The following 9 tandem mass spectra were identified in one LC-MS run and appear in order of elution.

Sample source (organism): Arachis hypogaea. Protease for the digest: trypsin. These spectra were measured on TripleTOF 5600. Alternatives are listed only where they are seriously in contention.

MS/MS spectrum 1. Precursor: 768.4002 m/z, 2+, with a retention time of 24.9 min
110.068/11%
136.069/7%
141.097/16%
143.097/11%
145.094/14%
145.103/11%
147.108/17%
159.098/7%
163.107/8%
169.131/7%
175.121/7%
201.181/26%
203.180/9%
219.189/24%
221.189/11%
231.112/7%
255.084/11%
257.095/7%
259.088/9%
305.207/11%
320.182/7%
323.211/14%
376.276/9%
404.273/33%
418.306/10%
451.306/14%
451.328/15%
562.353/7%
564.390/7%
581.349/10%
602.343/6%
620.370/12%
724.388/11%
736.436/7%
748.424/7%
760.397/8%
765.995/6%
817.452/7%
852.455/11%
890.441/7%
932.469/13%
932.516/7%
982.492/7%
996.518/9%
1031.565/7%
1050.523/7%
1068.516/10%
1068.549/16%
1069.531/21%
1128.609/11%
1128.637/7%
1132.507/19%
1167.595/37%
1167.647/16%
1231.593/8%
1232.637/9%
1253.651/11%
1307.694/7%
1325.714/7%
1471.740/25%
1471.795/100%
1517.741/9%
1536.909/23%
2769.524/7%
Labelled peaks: y1 (175.12), y9 (1132.51), b4 (748.42), b6 (996.52), y9-CH4SO (1068.52), b3-H2O (602.34), b7-NH3 (1050.52)
Proposed peptides:
#1 [+304.2054]-VSEQFTAM[+15.9949]FR (0.90)
Precursor mass error: +6.6 ppm; Residues whose order the peaks leave open: S2-Q4, F5-T6, A7-F9

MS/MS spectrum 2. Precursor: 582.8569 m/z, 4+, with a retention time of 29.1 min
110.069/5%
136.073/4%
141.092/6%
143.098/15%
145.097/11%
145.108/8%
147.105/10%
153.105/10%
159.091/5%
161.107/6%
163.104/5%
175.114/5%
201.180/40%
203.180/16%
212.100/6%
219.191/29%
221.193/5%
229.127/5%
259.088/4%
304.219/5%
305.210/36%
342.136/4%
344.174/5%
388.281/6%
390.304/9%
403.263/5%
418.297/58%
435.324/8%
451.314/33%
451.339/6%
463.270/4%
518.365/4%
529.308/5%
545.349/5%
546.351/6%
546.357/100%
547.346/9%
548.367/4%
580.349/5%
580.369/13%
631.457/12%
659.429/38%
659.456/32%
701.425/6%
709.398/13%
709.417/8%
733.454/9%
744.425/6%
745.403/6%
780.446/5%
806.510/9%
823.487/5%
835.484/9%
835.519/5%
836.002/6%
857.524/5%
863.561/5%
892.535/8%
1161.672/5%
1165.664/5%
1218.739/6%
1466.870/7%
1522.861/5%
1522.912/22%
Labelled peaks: y1 (451.31), y2 (580.37), y3 (709.40), y7^2 (733.45), y8 (1522.91), y9^2 (835.48), b1 (418.30), b2 (546.36), b3 (659.43), b4 (806.51), a1 (390.30), a2 (518.37), int. GPNK[+304.2054] (701.43)
Proposed peptides:
#1 [+304.2054]-LQIFGPNK[+304.2054]LEEK[+304.2054] (0.99)
Precursor mass error: +0.2 ppm; Residues whose order the peaks leave open: P6-L9

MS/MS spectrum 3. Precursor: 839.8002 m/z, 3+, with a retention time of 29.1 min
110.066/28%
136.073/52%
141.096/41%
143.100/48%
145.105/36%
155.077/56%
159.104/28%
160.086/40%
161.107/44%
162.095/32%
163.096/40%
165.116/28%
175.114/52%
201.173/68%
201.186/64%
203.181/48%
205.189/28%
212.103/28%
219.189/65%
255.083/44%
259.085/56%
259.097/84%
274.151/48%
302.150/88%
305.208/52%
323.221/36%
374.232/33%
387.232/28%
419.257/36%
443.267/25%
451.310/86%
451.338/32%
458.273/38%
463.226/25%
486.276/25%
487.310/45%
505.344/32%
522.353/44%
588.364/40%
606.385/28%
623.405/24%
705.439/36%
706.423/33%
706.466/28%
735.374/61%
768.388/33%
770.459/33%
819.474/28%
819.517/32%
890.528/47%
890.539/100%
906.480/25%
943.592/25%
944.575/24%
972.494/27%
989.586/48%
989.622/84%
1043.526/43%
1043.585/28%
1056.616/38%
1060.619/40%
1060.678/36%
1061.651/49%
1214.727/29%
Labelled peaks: y1 (451.31), y2 (522.35), y3 (623.41), y6 (972.49), y7 (1043.53), b3 (606.39), b4 (705.44), b5 (819.47), b6 (890.53), b7 (989.59), b8 (1060.62), b10 (1214.73), b2-H2O (487.31), b3-H2O (588.36), b8-NH3 (1043.59), int. PGF (302.15), tag ion (305.21)
Proposed peptides:
#1 [+304.2054]-SITVNAVAPGFIASDM[+15.9949]TAK[+304.2054] (0.90)
#2 [+304.2054]-SLTVNAVAPGFIASDM[+15.9949]TAK[+304.2054] (0.10)
The I/L forms fit the peaks equally well.
Precursor mass error: +0.7 ppm; Residues whose order the peaks leave open: S1-T3, P9-G10, F11-I12, S14-M16

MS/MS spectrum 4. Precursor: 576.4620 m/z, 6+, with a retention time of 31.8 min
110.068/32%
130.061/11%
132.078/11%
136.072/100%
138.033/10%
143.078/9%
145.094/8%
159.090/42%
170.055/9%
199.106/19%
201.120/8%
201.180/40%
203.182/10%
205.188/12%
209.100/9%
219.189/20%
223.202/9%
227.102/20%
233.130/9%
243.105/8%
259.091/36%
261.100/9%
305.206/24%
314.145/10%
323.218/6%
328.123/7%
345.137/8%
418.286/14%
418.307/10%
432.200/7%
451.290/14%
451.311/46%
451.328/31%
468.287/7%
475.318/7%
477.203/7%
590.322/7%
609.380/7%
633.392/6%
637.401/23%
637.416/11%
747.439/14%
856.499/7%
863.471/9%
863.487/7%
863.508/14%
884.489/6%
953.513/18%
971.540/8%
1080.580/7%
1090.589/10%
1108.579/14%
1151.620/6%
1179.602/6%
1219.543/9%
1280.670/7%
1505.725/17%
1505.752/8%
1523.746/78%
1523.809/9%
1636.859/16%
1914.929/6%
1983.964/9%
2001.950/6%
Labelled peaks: y1 (451.31), y2 (637.40), y4 (863.49), b2 (475.32), b4 (633.39), b5 (747.44), b6 (884.49), b7 (971.54), b8 (1108.58), b9 (1179.60), b9^2 (590.32), b10 (1280.67), b12 (1523.75), b13 (1636.86), b15 (1914.93), b16 (2001.95), b7-H2O (953.51), b8-H2O (1090.59), b12-H2O (1505.75), b16-H2O (1983.96), a6 (856.50), a8 (1080.58), a9 (1151.62), int. AAGN (314.15), immonium W (159.09)
Proposed peptides:
#1 [+304.2054]-IGGTNHSHATQDLYDSIAAGNYPEWK[+304.2054] (0.99)
Precursor mass error: +2.1 ppm; Residues whose order the peaks leave open: I1-G2, G3-T4, Q11-D12, Y14-D15, I17-Y22, P23-E24

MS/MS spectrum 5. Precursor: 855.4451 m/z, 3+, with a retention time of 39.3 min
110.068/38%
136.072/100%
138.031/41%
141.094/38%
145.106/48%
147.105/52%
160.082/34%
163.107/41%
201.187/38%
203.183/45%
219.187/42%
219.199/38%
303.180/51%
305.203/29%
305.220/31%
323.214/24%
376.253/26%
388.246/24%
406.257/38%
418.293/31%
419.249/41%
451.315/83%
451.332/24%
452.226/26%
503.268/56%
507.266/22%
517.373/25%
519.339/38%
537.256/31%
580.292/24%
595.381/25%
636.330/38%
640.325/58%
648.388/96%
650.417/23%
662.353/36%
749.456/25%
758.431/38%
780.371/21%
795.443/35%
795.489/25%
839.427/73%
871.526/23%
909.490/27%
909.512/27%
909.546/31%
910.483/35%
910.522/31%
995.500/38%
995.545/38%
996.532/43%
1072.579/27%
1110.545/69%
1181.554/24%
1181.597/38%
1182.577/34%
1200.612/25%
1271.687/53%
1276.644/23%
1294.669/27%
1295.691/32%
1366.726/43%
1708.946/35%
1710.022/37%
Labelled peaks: y2 (303.18), y5 (640.33), y7 (839.43), y9 (995.50), b1 (406.26), b2 (519.34), b3 (648.39), b4 (795.44), b5 (909.49), b6 (1072.58), b7 (1200.61), y12-NH3 (1276.64), b9-H2O (1366.73)
Proposed peptides:
#1 [+304.2054]-TLEFNYQALANGVAQHAEQR (0.99)
Precursor mass error: +1.9 ppm; Residues whose order the peaks leave open: A8-N11, G12-V13, A14-Q15, H16-E18, Q19-R20

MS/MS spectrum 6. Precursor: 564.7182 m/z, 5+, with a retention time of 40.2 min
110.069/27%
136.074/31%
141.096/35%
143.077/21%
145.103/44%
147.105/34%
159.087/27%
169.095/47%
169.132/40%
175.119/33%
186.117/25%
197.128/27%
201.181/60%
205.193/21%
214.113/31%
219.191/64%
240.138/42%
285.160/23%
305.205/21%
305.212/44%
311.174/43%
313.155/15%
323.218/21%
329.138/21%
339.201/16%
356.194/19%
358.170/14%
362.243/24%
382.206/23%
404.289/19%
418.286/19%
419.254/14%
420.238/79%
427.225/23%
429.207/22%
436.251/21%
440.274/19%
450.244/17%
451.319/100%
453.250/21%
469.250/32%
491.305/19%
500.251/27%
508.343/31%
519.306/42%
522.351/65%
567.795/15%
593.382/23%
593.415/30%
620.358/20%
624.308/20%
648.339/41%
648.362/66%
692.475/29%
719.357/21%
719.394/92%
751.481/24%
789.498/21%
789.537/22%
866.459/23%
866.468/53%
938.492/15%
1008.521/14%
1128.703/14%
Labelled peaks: y1 (451.32), y2 (522.35), y3 (593.38), y5 (789.50), b1 (420.24), b2 (519.31), b3 (648.34), b4 (719.39), b5 (866.46), b7 (1008.52), a2 (491.31), a3 (620.36), int. AAPV (339.20), int. PAAPV (436.25), tag ion (305.21)
Proposed peptides:
#1 [+304.2054]-DVEAFAASGAAAAAAAAAPAAPVAAK[+304.2054] (0.90)
Precursor mass error: +3.8 ppm; Residues whose order the peaks leave open: S8-A21, P22-V23

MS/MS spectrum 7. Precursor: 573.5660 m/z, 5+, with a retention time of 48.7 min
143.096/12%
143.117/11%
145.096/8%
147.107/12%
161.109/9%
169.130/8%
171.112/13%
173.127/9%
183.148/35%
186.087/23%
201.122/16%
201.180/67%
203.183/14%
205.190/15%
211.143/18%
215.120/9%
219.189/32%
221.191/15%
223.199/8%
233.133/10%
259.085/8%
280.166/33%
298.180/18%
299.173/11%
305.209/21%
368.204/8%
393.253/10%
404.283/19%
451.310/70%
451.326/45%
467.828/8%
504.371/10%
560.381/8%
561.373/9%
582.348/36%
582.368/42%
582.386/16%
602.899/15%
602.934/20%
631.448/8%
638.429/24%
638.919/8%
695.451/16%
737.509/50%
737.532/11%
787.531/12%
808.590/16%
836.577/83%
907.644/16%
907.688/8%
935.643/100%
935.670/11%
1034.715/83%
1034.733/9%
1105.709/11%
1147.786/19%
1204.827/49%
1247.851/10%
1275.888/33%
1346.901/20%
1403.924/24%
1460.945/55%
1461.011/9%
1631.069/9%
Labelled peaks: y1 (451.33), y2 (582.37), y3 (695.45), y7 (1105.71), b1 (737.51), b2 (836.58), b3 (935.64), b4 (1034.72), b5 (1147.79), b6 (1204.83), b7^2 (638.43), b8 (1346.90), b9 (1403.92), b10 (1460.95), b11^2 (787.53), b12 (1631.07), a2 (808.59), a3 (907.64), int. LG-CO (143.12), int. LG (171.11), int. PL-CO (183.15), int. GQ (186.09), int. PL (211.14), int. IGQ (299.17)
Proposed peptides:
#1 [+304.2054]-K[+304.2054]VVVLGAAGGIGQPLSLLMK[+304.2054] (0.99)
Precursor mass error: +2.6 ppm; Residues whose order the peaks leave open: P14-L17

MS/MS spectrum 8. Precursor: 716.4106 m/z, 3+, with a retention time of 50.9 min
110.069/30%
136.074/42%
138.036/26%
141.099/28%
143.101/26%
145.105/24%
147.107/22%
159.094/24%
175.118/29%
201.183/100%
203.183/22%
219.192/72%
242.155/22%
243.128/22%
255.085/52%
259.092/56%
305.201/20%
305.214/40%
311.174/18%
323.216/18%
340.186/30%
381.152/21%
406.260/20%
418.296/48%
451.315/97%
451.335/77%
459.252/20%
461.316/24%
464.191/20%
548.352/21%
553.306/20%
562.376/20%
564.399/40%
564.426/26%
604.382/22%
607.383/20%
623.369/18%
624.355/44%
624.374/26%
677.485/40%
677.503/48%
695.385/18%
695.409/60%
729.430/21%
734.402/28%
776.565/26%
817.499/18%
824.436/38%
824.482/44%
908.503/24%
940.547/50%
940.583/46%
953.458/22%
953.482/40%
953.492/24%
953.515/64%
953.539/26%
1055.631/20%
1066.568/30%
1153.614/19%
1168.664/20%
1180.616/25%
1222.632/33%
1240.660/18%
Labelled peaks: y1 (451.32), y2 (564.40), y3 (677.49), y4 (776.57), b1 (406.26), b3 (624.37), b4 (695.41), b5 (824.44), b6 (953.49), b7 (1066.57), b8 (1153.61), b9 (1240.66), b9-H2O (1222.63), tag ion (305.21)
Proposed peptides:
#1 [+304.2054]-TFAAEEISSMVLIK[+304.2054] (0.99)
Precursor mass error: -3.2 ppm; Residues whose order the peaks leave open: F2-A3

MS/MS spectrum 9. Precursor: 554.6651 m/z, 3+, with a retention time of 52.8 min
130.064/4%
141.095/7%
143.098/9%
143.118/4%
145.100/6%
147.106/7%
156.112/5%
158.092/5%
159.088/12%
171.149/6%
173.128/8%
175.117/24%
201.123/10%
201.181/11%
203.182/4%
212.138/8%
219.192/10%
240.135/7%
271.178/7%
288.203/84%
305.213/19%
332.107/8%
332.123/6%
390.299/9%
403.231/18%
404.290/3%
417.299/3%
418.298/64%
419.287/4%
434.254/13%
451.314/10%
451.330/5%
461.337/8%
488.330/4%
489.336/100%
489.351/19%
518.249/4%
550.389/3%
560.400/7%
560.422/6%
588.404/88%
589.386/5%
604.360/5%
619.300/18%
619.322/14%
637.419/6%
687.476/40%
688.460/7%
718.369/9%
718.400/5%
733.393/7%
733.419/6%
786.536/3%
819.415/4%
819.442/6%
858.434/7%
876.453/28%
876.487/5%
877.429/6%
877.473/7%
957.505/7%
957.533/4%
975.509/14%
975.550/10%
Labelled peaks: y1 (175.12), y2 (288.20), y3 (403.23), y4 (518.25), y5 (619.30), y6 (718.37), y7 (819.42), y8 (876.45), y9 (975.51), b1 (418.30), b2 (489.34), b3 (588.40), b4 (687.48), b5 (786.54), y1-NH3 (158.09), y2-NH3 (271.18), y8-H2O (858.43), y9-H2O (957.51), a1 (390.30), a2 (461.34), a3 (560.40), int. TV-CO (173.13), int. TV (201.12), int. TDD (332.11), tag ion (305.21)
Proposed peptides:
#1 [+304.2054]-IAVVVGTVTDDIR (0.99)
Precursor mass error: +4.1 ppm; Residues whose order the peaks leave open: none